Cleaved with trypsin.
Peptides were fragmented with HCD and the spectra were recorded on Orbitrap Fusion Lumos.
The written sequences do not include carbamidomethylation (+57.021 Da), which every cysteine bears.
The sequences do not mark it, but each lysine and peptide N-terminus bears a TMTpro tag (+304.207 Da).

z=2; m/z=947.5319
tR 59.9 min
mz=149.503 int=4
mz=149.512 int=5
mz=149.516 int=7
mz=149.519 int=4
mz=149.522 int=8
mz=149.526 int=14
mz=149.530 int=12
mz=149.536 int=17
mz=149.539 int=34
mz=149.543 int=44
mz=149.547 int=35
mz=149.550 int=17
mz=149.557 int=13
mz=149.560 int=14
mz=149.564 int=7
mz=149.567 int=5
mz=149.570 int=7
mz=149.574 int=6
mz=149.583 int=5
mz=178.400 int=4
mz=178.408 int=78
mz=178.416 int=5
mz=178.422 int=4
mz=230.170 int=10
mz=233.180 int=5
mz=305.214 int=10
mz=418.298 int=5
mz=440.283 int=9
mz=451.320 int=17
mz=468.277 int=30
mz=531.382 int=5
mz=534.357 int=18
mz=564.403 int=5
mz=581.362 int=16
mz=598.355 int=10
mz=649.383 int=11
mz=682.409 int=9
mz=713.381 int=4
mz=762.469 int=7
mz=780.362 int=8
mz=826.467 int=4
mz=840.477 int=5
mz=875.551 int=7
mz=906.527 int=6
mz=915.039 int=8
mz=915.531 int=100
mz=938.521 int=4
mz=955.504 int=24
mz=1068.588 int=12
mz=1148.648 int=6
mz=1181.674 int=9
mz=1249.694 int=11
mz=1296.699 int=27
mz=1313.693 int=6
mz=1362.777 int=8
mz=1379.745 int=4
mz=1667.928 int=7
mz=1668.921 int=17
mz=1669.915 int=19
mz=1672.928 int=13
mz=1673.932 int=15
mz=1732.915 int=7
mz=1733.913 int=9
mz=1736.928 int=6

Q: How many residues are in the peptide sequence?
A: A total of 11 residues.

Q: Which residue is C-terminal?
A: Lysine, K.

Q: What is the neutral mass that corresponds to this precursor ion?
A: It comes to 1893.049 Da, via (m/z − 1.00728) × 2.

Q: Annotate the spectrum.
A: y1 at 451.32 | y2 at 598.36 | y3 at 713.38 | y4 at 826.47 | y9 at 1313.69 | b1 at 468.28 | b2 at 581.36 | b3 at 682.41 | b5 at 840.48 | b6 at 955.50 | b7 at 1068.59 | b8 at 1181.67 | b9 at 1296.70 | y2-CH4SO at 534.36 | y3-CH4SO at 649.38 | y4-CH4SO at 762.47 | y5-CH4SO at 875.55 | y8-CH4SO at 1148.65 | y9-CH4SO at 1249.69 | y10-CH4SO at 1362.78 | b10-CH4SO at 1379.75 | a1 at 440.28 | precursor-CH4SO++ at 915.53 | precursor-H2O++ at 938.52 | whole tag at 305.21

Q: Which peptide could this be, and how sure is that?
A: YITGTDILDM[Oxidation]K
Reliability: high
Other candidates: none